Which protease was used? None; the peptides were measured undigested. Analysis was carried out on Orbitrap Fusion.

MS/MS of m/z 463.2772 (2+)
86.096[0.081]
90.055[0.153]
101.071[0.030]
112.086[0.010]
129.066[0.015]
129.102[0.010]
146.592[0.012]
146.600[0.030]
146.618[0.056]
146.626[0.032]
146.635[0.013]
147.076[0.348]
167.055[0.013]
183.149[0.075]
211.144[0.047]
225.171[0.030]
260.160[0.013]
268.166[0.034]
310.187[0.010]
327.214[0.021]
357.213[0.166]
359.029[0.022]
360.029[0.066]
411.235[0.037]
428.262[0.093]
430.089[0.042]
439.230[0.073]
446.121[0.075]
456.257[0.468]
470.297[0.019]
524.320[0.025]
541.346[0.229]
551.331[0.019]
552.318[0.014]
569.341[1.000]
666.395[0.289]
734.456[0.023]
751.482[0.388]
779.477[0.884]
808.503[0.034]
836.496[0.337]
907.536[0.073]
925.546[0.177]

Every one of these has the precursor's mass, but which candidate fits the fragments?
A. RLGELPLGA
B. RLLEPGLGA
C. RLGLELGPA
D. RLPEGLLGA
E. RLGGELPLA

Which one? A, RLGELPLGA.

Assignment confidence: 0.99
Fragment annotation: b5 at 569.341, b7 at 779.477, b4 at 456.257, a7 at 751.482, y2 at 147.076, b8 at 836.496, b6 at 666.395, a5 at 541.346, parent at 925.546, y4 at 357.213, y1 at 90.055, a4 at 428.262, immonium L/I at 86.096, int(LP-CO) at 183.149, b4-NH3 at 439.230, int(LP) at 211.144, int(PLG) at 268.166, a8 at 808.503, b3 at 327.214, y5 at 470.297, b5-H2O at 551.331, y2-H2O at 129.066, b5-NH3 at 552.318, y3 at 260.160, b3-NH3 at 310.187, immonium R-NH3 at 112.086